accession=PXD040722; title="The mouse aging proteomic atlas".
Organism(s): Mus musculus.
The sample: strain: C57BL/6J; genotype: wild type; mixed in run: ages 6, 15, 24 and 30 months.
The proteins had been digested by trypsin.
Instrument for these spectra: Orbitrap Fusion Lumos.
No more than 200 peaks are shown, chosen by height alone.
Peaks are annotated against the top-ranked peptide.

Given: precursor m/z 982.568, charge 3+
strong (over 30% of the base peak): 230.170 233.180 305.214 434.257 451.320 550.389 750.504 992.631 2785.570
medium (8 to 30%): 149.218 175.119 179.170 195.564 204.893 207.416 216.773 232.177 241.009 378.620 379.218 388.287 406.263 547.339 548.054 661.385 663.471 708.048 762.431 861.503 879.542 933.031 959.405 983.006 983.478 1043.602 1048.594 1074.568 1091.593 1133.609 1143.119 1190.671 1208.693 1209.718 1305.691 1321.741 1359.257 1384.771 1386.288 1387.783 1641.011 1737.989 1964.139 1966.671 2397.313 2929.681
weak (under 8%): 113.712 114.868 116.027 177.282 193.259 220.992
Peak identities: 451.320: y1, 550.389: y2, 663.471: y3, 750.504: y4, 879.542: y5, 992.631: y6, 1208.693: y8, 1641.011: y9, 434.257: b1, 547.339: b2, 661.385: b3, 762.431: b4, 861.503: b5, 1091.593: b7, 1190.671: b8, 1305.691: b9, 1737.989: b10, 1074.568: b7-NH3, 1133.609: b15-NH3++, 406.263: a1, 305.214: intact tag
Ranked matches:
1. [TMTpro]-ELNTVTEVDK[TMTpro]TDLESLVK[TMTpro], probability 0.99
Mods: a TMTpro tag on the N-terminus, a TMTpro tag on K10 and a TMTpro tag on K18 | Molecular formula: C111[13C]21H224N24[15N]6O43 | Matched intensity: 53% | Backbone bonds with an ion: 15 of 17 | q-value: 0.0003 | Measured neutral mass: 2944.682 Da | Order taken from the database: T6-E7, T11-D12